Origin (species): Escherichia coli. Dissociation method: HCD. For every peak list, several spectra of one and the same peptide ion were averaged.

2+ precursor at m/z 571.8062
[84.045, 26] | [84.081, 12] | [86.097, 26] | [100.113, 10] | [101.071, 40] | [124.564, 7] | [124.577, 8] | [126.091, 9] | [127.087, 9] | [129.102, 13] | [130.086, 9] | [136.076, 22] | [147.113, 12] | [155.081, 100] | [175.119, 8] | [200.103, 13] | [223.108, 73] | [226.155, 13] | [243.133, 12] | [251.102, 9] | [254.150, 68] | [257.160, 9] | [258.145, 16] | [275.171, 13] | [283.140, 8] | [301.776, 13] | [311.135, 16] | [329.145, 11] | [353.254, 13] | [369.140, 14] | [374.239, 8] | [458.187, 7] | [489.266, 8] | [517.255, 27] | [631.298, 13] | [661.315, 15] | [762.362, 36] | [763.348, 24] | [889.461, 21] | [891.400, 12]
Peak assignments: 147.11 y1, 275.17 y2, 374.24 y3, 489.27 y4, 661.32 y6, 762.36 y7, 889.46 y8, 155.08 b2, 254.15 b3, 129.10 y1-H2O, 130.09 y1-NH3, 257.16 y2-H2O, 258.15 y2-NH3, 127.09 a2, 226.16 a3, 458.19 internal DDVQ, 84.05 Q-NH3 immonium, 84.08 K-NH3 immonium, 86.10 L/I immonium, 101.07 Q immonium
Proposed sequence: PGVI(me)TGDDVQK - confident, 99%
Calculated monoisotopic mass: 1141.5979 Da
Explained intensity: 59%
Cleavages seen: 8 of 10
Stretches of unproven order: P1-G2, G6-D7